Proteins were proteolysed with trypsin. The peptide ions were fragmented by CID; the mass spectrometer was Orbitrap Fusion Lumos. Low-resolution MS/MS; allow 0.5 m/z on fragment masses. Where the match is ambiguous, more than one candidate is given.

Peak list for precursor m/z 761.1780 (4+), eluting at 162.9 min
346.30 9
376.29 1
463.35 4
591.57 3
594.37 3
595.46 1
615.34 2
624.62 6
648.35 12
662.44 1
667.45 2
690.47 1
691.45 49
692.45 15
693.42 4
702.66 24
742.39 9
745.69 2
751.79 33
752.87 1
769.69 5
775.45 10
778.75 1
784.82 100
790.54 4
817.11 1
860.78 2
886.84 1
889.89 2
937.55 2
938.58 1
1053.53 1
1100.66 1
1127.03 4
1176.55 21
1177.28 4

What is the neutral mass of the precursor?
A neutral mass of 3040.683 Da follows from (m/z − 1.00728) × 4.

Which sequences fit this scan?
[TMT6plex]-IYWGTATTGK[TMT6plex]PHVAYFVPMSK[TMT6plex] [99%]

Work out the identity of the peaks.
691.45 -> y4; 751.79 -> b16+++; 702.66 -> b15+++; 1176.55 -> b17++; 648.35 -> b14+++; 346.30 -> y4++; 624.62 -> b13+++; 769.69 -> b10++; 463.35 -> y2; 790.54 -> y5; 594.37 -> y3; 860.78 -> b19+++; 937.55 -> y6; 938.58 -> y6 isotope; 376.29 -> y1; 595.46 -> y3 isotope; 1100.66 -> y7

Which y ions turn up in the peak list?
y1, y2, y3, y4, y5, y6 and y7.

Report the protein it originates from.
Tyrosine--tRNA ligase, cytoplasmic (YARS1, P54577), residues 38 to 58.

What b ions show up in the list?
b10, b13, b14, b15, b16, b17 and b19.

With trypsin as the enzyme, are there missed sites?
No.